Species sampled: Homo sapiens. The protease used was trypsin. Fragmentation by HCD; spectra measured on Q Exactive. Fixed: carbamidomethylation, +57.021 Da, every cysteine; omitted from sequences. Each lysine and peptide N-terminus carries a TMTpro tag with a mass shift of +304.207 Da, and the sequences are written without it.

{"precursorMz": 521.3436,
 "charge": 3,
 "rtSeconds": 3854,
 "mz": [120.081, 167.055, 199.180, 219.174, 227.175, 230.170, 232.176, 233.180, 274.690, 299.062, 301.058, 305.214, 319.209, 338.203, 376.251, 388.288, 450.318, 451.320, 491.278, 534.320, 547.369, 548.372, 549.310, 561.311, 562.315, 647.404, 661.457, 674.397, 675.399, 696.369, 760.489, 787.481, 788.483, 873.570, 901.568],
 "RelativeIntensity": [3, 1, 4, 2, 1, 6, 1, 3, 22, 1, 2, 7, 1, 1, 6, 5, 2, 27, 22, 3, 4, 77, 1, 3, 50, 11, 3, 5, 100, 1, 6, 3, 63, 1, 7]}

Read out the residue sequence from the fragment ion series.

Precursor m/z 521.3436 at 3+ works out to 1561.009 Da neutral mass.

Starting from water plus a proton (19.018), the y series reads from the C-terminus:
y1 451.320: +432.302 = K(+304.21)
y2 548.372: +97.052 = P
y3 661.457: +113.085 = L/I
What is left from the last y ion to MH+: 900.56 = an open gap

The b series is read from the N-terminus and starts from a proton (1.007):
b1 376.251: +375.244 = A with the terminal +304.21
b2 491.278: +115.027 = D
b3 562.315: +71.037 = A
b4 675.399: +113.084 = L/I
b5 788.483: +113.084 = L/I
b6 901.568: +113.085 = L/I
From: last b ion; to: whole peptide (MH+ - H2O); difference: 642.44 = an open gap

Peptide matched to the spectrum: ADALLIIPK, computed mass 1561.010 Da. The ladders do not distinguish L from I.

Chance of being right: 99%
Fragment ions: {"199.180": "int. LL-CO", "227.175": "int. LL", "274.690": "y2++", "305.214": "tag ion", "376.251": "b1+", "451.320": "y1+", "491.278": "b2+", "534.320": "a3+", "548.372": "y2+", "562.315": "b3+", "647.404": "a4+", "661.457": "y3+", "675.399": "b4+", "760.489": "a5+", "788.483": "b5+", "873.570": "a6+", "901.568": "b6+"}